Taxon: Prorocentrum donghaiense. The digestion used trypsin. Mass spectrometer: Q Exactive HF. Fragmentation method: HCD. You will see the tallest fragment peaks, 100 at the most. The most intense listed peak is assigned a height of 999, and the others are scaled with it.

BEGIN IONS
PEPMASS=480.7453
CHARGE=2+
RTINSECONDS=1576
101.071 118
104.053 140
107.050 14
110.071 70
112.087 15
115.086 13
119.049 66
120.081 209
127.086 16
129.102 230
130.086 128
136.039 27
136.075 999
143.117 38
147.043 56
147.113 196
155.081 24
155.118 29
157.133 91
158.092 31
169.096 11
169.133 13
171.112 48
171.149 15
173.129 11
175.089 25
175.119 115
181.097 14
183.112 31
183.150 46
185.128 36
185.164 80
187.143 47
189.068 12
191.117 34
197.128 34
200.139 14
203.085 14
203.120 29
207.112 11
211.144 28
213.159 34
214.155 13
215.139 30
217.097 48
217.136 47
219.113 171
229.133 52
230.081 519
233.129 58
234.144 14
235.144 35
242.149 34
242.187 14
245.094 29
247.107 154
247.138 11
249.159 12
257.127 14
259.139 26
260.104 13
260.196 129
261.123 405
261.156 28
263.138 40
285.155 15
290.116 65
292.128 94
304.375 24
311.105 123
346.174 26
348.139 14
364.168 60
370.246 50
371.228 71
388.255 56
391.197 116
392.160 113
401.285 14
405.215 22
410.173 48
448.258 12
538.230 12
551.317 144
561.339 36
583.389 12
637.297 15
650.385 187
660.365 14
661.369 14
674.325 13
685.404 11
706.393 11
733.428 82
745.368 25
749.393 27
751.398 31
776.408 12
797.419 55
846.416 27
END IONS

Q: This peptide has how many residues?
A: Residues: 7.

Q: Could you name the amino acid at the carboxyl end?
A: Lysine, i.e. K.

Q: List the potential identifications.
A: YM[Oxidation]VYQLK
Confidence: firm

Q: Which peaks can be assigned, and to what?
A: y1 147.11, y2 260.20, y3 388.26, y4 551.32, y5 650.39, y6 797.42, b2 311.11, b3 410.17, y1-H2O 129.10, y1-NH3 130.09, y2-H2O 242.19, y3-H2O 370.25, y3-NH3 371.23, y6-CH4SO 733.43, b2-CH4SO 247.11, b3-CH4SO 346.17, b3-H2O 392.16, b5-CH4SO 637.30, internal VYQ 391.20, internal YQL 405.22, internal M[Oxidation]VYQ 538.23, imm. Q 101.07, imm. M 104.05, imm. Y 136.08

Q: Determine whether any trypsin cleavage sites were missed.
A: No site was missed.